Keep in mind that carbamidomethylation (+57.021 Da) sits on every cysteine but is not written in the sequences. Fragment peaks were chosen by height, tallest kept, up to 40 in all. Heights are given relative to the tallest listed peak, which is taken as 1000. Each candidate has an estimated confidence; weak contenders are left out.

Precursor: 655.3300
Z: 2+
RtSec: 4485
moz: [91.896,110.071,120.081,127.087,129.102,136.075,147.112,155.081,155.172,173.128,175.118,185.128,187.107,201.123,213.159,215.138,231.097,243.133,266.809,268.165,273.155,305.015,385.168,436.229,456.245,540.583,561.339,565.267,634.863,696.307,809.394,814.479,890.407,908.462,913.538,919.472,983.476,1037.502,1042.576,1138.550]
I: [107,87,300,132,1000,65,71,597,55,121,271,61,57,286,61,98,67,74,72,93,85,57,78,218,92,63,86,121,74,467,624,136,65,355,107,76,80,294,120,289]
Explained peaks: 809.394 [y6] | 696.307 [y5] | 908.462 [y7] | 120.081 [Imm-F] | 1037.502 [y8] | 1138.550 [y9] | 175.118 [y1] | 436.229 [y3] | 565.267 [y4] | 273.155 [b2] | 385.168 [b3-NH3] | 231.097 [internal-TE] | 213.159 [internal-VL]
Potential peptides: {"[Carbamyl]-KTEVLMENFR": 0.99}
Calculated monoisotopic mass: 1308.6496 Da
Error: -3.2 ppm
Explained intensity: 45%
Protein match: RuvB-like 1 (RUVBL1, Q9Y265)
Residues: 108-117
Organism: Homo sapiens
Measured neutral mass: 1308.645 Da

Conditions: Organism: Homo sapiens. Conditions of this sample: material: cultured cells; fraction: HILIC fraction 9. Peptides were generated by digestion with trypsin. Fragmented by HCD.